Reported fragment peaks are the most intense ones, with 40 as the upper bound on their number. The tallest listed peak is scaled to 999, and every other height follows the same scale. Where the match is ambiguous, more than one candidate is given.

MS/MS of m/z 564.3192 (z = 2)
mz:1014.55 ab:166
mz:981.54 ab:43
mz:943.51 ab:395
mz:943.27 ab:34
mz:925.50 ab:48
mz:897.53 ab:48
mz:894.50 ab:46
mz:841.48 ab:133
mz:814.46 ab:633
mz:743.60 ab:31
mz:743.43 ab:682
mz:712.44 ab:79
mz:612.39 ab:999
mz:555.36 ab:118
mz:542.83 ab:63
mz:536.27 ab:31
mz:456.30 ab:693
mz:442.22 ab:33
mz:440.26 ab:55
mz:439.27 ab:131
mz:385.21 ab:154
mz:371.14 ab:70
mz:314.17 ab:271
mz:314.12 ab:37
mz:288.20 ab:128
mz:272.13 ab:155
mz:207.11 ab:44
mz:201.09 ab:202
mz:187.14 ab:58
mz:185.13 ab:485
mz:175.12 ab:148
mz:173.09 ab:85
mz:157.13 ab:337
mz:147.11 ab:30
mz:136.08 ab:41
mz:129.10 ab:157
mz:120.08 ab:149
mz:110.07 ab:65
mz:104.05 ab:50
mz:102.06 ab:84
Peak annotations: imm. E 102.06; imm. M 104.05; a2 157.13; internal-AE-CO 173.09; y1 175.12; b2 185.13; internal-AE 201.09; internal-AEA 272.13; y2 288.20; b3 314.17; b4 385.21; y4-NH3 439.27; y4 456.30; y5 555.36; y6 612.39; y7 743.43; y8 814.46; y9-H2O 925.50; y9 943.51; y10 1014.55
Putative peptide: LAEAMGVPALR
Posterior probability: 0.99
Modifications: none; Formula: C49H86N14O14S; Calculated mass: 1126.6169 Da; Matched intensity: 83%; Cleavages seen: 9 of 10; From protein: Acetolactate synthase (DEACI_2360, A0A8S0VX83); Protein's organism: Acididesulfobacillus acetoxydans; Neutral mass: 1126.624 Da

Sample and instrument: Sampled organism(s): Acididesulfobacillus acetoxydans. The sample: strain: DSM 29876; material: cells; medium: anoxic basal medium with glycerol and yeast extract; time: mid-exponential phase; treatment: sulfate as electron acceptor (20 mM sulfate). Proteins were digested with trypsin. Spectra were recorded on Orbitrap Exploris 480 using HCD fragmentation.